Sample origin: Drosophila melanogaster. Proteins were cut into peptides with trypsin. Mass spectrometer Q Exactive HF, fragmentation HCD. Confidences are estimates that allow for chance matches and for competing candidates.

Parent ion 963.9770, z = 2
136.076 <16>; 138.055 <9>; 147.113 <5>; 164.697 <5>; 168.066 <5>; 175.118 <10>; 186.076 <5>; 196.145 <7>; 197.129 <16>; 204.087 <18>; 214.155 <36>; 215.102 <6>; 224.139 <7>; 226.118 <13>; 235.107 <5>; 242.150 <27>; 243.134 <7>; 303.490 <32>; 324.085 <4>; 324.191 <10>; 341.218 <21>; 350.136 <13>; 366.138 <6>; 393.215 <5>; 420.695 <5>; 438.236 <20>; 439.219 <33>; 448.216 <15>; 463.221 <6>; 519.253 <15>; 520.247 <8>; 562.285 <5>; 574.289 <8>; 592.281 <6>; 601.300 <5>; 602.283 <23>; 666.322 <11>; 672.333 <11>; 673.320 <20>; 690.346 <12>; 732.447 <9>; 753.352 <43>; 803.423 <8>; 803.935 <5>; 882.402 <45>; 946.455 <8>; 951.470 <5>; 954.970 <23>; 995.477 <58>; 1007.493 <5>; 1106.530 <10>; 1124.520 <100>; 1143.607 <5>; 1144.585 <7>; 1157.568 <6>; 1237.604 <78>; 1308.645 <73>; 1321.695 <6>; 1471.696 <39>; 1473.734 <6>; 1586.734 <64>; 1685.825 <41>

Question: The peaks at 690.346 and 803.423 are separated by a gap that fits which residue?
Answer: Observed 113.077, residue mass 113.084, matched to leucine or isoleucine (L/I).

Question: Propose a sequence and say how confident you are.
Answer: QLVDYAIELESFAGSER (99%)

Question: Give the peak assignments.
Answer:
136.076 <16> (imm(Y)); 138.055 <9> (unassigned); 147.113 <5> (unassigned); 164.697 <5> (unassigned); 168.066 <5> (unassigned); 175.118 <10> (y1); 186.076 <5> (unassigned); 196.145 <7> (unassigned); 197.129 <16> (unassigned); 204.087 <18> (unassigned); 214.155 <36> (a2); 215.102 <6> (internal VD); 224.139 <7> (b2-H2O); 226.118 <13> (unassigned); 235.107 <5> (internal YA); 242.150 <27> (b2); 243.134 <7> (internal IE); 303.490 <32> (unassigned); 324.085 <4> (unassigned); 324.191 <10> (b3-NH3); 341.218 <21> (b3); 350.136 <13> (internal DYA); 366.138 <6> (unassigned); 393.215 <5> (unassigned); 420.695 <5> (unassigned); 438.236 <20> (b4-H2O); 439.219 <33> (b4-NH3); 448.216 <15> (y4); 463.221 <6> (internal DYAI); 519.253 <15> (y5); 520.247 <8> (unassigned); 562.285 <5> (unassigned); 574.289 <8> (unassigned); 592.281 <6> (unassigned); 601.300 <5> (b5-H2O); 602.283 <23> (b5-NH3); 666.322 <11> (y6); 672.333 <11> (b6-H2O); 673.320 <20> (b6-NH3); 690.346 <12> (b6); 732.447 <9> (unassigned); 753.352 <43> (y7); 803.423 <8> (b7); 803.935 <5> (unassigned); 882.402 <45> (y8); 946.455 <8> (unassigned); 951.470 <5> (unassigned); 954.970 <23> (precursor-H2O 2+); 995.477 <58> (y9); 1007.493 <5> (unassigned); 1106.530 <10> (unassigned); 1124.520 <100> (y10); 1143.607 <5> (unassigned); 1144.585 <7> (unassigned); 1157.568 <6> (b10-NH3); 1237.604 <78> (y11); 1308.645 <73> (y12); 1321.695 <6> (unassigned); 1471.696 <39> (y13); 1473.734 <6> (unassigned); 1586.734 <64> (y14); 1685.825 <41> (unassigned)

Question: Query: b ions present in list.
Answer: b2, b3, b6 and b7.

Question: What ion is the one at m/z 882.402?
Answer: You are looking at y8 at m/z 882.402, which corresponds to the last 8 residues (ESFAGSER), charge 1+.

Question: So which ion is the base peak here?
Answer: m/z 1124.520 is due to y10, that is, the last 10 residues (ELESFAGSER), charge 1+.

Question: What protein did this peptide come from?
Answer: Elongator complex protein 4 (Elp4, Q9VMQ7), residues 341 to 357.